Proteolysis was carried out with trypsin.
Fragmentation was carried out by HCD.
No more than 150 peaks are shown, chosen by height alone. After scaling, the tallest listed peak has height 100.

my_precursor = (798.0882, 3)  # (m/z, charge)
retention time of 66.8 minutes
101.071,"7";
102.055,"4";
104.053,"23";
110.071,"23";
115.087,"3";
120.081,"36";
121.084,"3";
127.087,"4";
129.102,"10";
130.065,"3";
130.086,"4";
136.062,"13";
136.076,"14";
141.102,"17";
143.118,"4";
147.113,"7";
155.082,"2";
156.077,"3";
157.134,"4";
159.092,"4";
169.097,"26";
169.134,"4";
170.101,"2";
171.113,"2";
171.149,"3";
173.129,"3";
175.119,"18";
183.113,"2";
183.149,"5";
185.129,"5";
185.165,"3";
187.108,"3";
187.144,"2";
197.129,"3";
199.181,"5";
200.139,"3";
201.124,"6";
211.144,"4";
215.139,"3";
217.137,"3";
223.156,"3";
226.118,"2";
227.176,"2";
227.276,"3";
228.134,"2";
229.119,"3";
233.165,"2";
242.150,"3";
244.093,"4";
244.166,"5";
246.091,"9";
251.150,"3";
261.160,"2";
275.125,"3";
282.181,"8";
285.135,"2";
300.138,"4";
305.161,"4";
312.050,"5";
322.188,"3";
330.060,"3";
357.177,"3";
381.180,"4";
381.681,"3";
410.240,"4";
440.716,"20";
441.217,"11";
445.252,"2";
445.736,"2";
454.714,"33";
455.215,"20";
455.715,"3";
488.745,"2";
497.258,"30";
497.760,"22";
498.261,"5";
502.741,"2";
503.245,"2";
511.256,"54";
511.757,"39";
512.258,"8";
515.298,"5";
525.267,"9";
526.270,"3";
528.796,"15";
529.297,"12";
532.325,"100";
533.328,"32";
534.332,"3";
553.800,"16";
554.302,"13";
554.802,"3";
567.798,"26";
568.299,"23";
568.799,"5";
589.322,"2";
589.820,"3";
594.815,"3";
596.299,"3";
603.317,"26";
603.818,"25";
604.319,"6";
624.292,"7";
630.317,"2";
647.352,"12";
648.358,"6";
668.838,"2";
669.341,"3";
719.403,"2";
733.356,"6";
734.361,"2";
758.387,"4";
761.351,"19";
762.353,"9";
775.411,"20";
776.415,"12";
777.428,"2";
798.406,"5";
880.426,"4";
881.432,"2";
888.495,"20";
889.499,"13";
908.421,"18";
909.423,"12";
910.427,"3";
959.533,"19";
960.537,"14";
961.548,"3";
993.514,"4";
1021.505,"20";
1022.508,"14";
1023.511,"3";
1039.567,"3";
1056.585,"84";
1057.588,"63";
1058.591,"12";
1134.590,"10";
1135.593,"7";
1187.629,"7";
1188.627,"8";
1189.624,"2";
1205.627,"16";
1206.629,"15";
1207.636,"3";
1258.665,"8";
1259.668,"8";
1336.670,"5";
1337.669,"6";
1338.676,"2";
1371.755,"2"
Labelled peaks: 175.119 (y1), 322.188 (y2), 532.325 (y4), 647.352 (y5), 775.411 (y6), 888.495 (y7), 959.533 (y8), 1056.585 (y9), 528.796 (y9^2+), 1187.629 (y10), 1258.665 (y11), 1371.755 (y12), 246.091 (b2), 624.292 (b5), 761.351 (b6), 381.180 (b6^2+), 908.421 (b7), 454.714 (b7^2+), 1021.505 (b8), 511.256 (b8^2+), 1134.590 (b9), 567.798 (b9^2+), 1205.627 (b10), 603.317 (b10^2+), 1336.670 (b11), 668.838 (b11^2+), 305.161 (y2-17), 515.298 (y4-17), 758.387 (y6-17), 1039.567 (y9-17), 502.741 (b8-17^2+), 596.299 (a5), 733.356 (a6), 880.426 (a7), 993.514 (a8), 141.102 (int. PA-28), 157.134 (int. IA-28), 169.097 (int. PA), 183.149 (int. PI-28), 185.129 (int. IA), 199.181 (int. LI-28), 200.139 (int. NL-28), 211.144 (int. PI), 227.176 (int. LI), 228.134 (int. NL), 233.165 (int. FL-28), 242.150 (int. LQ), 244.093 (int. QD), 261.160 (int. FL), 275.125 (int. HH), 282.181 (int. PAL), 285.135 (int. HF), 300.138 (int. AMP), 357.177 (int. LQD), 410.240 (int. PALQ), 525.267 (int. PALQD), 101.071 (imm. Q), 104.053 (imm. M), 110.071 (imm. H), 120.081 (imm. F), 121.084 (imm. F M+1), 170.101 (int. PA M+1), 381.681 (b6^2+ M+1), 455.215 (b7^2+ M+1), 455.715 (b7^2+ M+2), 503.245 (b8-17^2+ M+1), 511.757 (b8^2+ M+1), 512.258 (b8^2+ M+2), 526.270 (int. PALQD M+1), 529.297 (y9^2+ M+1), 533.328 (y4 M+1), 534.332 (y4 M+2), 568.299 (b9^2+ M+1), 568.799 (b9^2+ M+2), 603.818 (b10^2+ M+1), 604.319 (b10^2+ M+2), 648.358 (y5 M+1), 669.341 (b11^2+ M+1), 734.361 (a6 M+1), 762.353 (b6 M+1), 776.415 (y6 M+1), 881.432 (a7 M+1), 889.499 (y7 M+1), 909.423 (b7 M+1), 910.427 (b7 M+2), 960.537 (y8 M+1), 961.548 (y8 M+2), 1022.508 (b8 M+1), 1023.511 (b8 M+2), 1057.588 (y9 M+1), 1058.591 (y9 M+2), 1135.593 (b9 M+1), 1188.627 (y10 M+1), 1189.624 (y10 M+2), 1206.629 (b10 M+1), 1207.636 (b10 M+2), 1259.668 (y11 M+1), 1337.669 (b11 M+1), 1338.676 (b11 M+2)
Top candidate: MNLQHHFLIAMPALQDPIFR
Match confidence: very strong, 99%
Mass error: +3.5 ppm
Cleavages seen: 15 of 19
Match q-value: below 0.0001